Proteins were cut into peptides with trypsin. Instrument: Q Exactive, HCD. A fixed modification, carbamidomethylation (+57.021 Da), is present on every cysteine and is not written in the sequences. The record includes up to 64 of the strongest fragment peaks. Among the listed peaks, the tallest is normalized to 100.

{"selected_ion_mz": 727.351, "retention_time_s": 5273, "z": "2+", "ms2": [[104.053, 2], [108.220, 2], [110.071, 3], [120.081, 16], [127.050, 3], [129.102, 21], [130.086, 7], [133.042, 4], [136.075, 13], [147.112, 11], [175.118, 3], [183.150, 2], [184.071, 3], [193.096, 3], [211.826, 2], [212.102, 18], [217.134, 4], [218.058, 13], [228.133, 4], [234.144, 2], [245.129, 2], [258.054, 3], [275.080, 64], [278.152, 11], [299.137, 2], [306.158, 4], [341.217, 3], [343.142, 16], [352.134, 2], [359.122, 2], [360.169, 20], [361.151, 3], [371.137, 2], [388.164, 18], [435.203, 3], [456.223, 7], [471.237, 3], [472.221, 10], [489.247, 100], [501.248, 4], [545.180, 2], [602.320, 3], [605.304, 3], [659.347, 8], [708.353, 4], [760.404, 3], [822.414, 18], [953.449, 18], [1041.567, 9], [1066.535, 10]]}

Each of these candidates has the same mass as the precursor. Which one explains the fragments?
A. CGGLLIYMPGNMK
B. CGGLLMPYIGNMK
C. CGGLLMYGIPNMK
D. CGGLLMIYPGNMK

It's C: CGGLLMYGIPNMK. b and y ions matched in the spectrum: 8 for A, 9 for B, 11 for C and 9 for D.

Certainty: high, 99%
Assigned peaks: 104.05: Imm-M; 129.10: y1-H2O; 130.09: y1-NH3; 133.04: a1; 136.08: Imm-Y; 147.11: y1; 212.10: internal-PN; 217.13: internal-LM-CO; 218.06: b2; 228.13: internal-GGL; 245.13: internal-LM; 275.08: b3; 278.15: y2; 341.22: internal-GGLL; 343.14: internal-PNM; 352.13: internal-MYG; 360.17: a4; 388.16: b4; 456.22: internal-IPNM; 471.24: y4-H2O; 472.22: y4-NH3; 489.25: y4; 501.25: b5; 659.35: y6; 822.41: y7; 953.45: y8; 1066.54: y9